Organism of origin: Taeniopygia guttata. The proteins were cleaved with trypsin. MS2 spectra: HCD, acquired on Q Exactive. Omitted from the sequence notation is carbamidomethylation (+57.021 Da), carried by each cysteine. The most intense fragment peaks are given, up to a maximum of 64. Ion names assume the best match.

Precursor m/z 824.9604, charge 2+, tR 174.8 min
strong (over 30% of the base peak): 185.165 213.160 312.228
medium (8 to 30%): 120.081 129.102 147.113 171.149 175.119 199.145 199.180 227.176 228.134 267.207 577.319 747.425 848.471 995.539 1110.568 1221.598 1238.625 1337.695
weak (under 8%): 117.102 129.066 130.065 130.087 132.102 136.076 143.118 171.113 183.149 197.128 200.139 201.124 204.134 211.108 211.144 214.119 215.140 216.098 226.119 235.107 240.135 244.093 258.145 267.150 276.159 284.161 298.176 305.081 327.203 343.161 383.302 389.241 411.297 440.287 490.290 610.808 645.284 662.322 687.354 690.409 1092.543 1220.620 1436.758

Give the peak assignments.
120.081 -> immonium F, 129.102 -> y1-H2O, 130.087 -> y1-NH3, 143.118 -> int(GL-CO), 147.113 -> y1, 171.113 -> int(GL), 171.149 -> int(VV-CO), 185.165 -> a2, 197.128 -> int(TL-H2O), 199.145 -> int(VV), 200.139 -> int(VQ-CO), 201.124 -> int(LS), 213.160 -> b2, 215.140 -> int(TL), 216.098 -> int(QD-CO), 228.134 -> int(VQ), 244.093 -> int(QD), 258.145 -> y2-H2O, 276.159 -> y2, 312.228 -> b3, 327.203 -> int(VVQ), 343.161 -> int(VQD), 383.302 -> a4, 389.241 -> y3, 411.297 -> b4, 440.287 -> int(LVVQ), 490.290 -> y4, 577.319 -> y5, 610.808 -> y11-H2O^2+, 690.409 -> y6, 747.425 -> y7, 848.471 -> y8, 995.539 -> y9, 1110.568 -> y10, 1220.620 -> y11-H2O, 1221.598 -> y11-NH3, 1238.625 -> y11, 1337.695 -> y12, 1436.758 -> y13

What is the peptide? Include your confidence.
VLVVQDFTGLSTLEK (prob. 99%)

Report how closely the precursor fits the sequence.
The calculated m/z equals 824.9614; accordingly, the error equals -1.3 ppm.

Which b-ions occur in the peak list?
b2, b3 and b4.

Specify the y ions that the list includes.
y1, y2, y3, y4, y5, y6, y7, y8, y9, y10, y11, y12 and y13.